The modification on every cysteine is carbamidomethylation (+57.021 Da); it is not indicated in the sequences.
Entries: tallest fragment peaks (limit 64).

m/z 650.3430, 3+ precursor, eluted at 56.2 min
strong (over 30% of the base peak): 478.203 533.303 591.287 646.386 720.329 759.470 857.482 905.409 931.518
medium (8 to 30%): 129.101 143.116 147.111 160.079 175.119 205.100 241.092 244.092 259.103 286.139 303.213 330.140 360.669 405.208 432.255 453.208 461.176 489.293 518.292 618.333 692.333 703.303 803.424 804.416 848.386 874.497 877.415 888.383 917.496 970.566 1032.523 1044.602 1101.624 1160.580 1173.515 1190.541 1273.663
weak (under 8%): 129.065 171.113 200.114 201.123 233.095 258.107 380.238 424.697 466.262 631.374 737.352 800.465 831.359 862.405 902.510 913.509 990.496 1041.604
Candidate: [+43.0058]-RYDLEQGLGDLLTERK
Match probability: 0.99
Mods: carbamylation on the N-terminus | Chemical formula: C83H137N25O29 | Backbone bonds with an ion: 14 of 15 | Protein: E3 ubiquitin-protein ligase BRE1A (RNF20, Q5VTR2) | Protein's organism: Homo sapiens | Residues whose order the peaks leave open: Y2-D3
Matched peaks: 129.101 y1-18 | 143.116 GL-28 internal | 147.111 y1 | 171.113 GL internal | 200.114 b1 | 258.107 EQ internal | 286.139 LGD internal | 303.213 y2 | 360.669 b5^2+ | 380.238 y6^2+ | 424.697 b6^2+ | 432.255 y3 | 453.208 b7^2+ | 461.176 b3-17 | 466.262 y8^2+ | 478.203 b3 | 533.303 y4 | 591.287 b4 | 646.386 y5 | 692.333 a5 | 703.303 b5-17 | 720.329 b5 | 759.470 y6 | 831.359 b6-17 | 848.386 b6 | 874.497 y7 | 877.415 a7 | 888.383 b7-17 | 905.409 b7 | 913.509 y8-18 | 931.518 y8 | 1044.602 y9 | 1101.624 y10 | 1173.515 b10-17 | 1190.541 b10

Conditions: The sample was prepared from Homo sapiens. Conditions of this sample: clinical group: histologically normal; time: fetal; material: testis; extract: basic reversed-phase peptide fractionation; method: basic reversed-phase fractionation, LTQ Orbitrap Elite; fraction: 07. For digestion, trypsin was used. The spectra were recorded with HCD fragmentation.